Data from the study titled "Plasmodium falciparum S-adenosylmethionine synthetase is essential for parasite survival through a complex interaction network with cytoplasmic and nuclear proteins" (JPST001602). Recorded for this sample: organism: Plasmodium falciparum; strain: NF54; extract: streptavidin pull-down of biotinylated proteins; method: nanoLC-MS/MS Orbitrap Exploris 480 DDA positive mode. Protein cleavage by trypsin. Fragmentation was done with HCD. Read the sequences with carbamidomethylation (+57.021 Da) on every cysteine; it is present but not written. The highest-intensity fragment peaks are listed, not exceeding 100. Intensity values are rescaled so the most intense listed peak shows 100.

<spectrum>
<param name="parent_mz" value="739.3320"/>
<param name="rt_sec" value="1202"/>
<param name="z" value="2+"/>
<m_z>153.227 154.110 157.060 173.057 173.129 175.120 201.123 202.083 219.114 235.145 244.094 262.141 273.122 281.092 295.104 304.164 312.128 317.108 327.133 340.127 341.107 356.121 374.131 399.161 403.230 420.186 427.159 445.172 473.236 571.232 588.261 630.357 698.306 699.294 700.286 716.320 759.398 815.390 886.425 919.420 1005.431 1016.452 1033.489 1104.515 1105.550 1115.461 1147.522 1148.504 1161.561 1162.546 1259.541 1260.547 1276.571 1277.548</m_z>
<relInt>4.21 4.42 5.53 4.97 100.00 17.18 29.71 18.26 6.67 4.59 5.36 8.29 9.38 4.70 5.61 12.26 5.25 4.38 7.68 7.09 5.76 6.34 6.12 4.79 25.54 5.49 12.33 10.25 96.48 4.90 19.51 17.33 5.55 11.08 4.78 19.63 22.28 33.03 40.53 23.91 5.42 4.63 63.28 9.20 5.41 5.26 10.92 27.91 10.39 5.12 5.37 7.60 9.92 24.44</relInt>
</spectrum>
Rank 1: GDSGGAFAVQDPNDK (almost certain)
PTMs: none | Monoisotopic mass: 1476.6481 Da | Precursor mass error: +0.9 ppm | Bonds covered: 10 of 14 | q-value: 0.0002 | Neutral mass: 1476.649 Da | Order not shown by the fragments: G1-D2, S3-G4, P12-N13, D14-K15
Ions assigned: {"173.057": "b2", "202.083": "internal-SGG", "219.114": "internal-AF", "244.094": "internal-QD", "262.141": "y2", "273.122": "internal-SGGA", "317.108": "b4", "356.121": "b5-18", "374.131": "b5", "427.159": "b6-18", "445.172": "b6", "473.236": "y4", "571.232": "y5-17", "588.261": "y5", "698.306": "y6-18", "699.294": "y6-17", "716.320": "y6", "815.390": "y7", "886.425": "y8", "1005.431": "b11", "1016.452": "y9-17", "1033.489": "y9", "1104.515": "y10", "1161.561": "y11"}
Probable second peptide in the scan: SIENNCENIVER, charge 2, m/z 738.84; its peaks: y1 175.120, b2 201.123, y2 304.164, y3 403.230, y5 630.357, y6 759.398, y9 1147.522